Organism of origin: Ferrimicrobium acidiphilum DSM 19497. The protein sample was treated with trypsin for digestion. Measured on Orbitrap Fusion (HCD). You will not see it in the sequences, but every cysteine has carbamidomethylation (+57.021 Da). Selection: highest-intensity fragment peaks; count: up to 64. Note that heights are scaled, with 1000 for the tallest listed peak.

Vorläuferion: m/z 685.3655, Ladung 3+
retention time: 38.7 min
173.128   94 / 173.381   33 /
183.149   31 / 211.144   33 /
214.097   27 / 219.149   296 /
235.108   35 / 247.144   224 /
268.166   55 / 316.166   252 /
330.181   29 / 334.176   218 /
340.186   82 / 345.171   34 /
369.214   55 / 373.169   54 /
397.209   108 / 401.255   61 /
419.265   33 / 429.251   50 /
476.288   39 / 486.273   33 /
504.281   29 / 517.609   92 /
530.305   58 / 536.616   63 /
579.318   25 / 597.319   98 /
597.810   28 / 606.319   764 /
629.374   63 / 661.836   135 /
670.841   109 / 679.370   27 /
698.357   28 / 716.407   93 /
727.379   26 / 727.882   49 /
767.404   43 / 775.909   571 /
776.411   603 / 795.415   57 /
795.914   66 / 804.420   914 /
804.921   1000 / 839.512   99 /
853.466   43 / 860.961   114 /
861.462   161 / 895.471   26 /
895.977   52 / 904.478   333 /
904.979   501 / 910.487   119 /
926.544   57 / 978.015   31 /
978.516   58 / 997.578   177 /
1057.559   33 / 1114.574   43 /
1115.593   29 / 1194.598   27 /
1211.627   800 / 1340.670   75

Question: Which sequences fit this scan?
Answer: VFSIGPLEPGFGHSVGNALR
Reliability: near certain, 99%

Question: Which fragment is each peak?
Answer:
804.921: y16 2+ M+1
804.420: y16 2+
1211.627: y12
606.319: y12 2+
776.411: y15 2+ M+1
775.909: y15 2+
904.979: y18 2+ M+1
904.478: y18 2+
219.149: a2
316.166: b3-H2O
247.144: b2
334.176: b3
861.462: y17 2+ M+1
661.836: y13-H2O 2+
910.487: y9
860.961: y17 2+
670.841: y13 2+
397.209: int. GPLE
597.319: y12-H2O 2+
716.407: y7
340.186: int. PLE
1340.670: y13
795.914: y16-H2O 2+ M+1
629.374: y6
978.516: y19 2+ M+1
530.305: y5
795.415: y16-H2O 2+
268.166: int. IGP
895.977: y18-H2O 2+ M+1
429.251: b4-H2O
1114.574: y11
853.466: y8
476.288: a5
235.108: int. FS
486.273: b5-H2O
1057.559: y10
211.144: int. PL
978.015: y19 2+
183.149: int. PL-CO
504.281: b5
597.810: y12-NH3 2+
1194.598: y12-NH3
895.471: y18-H2O 2+
727.379: y14 2+

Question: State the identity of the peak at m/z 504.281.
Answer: m/z 504.281 = b5; the first 5 residues (VFSIG), charge 1+.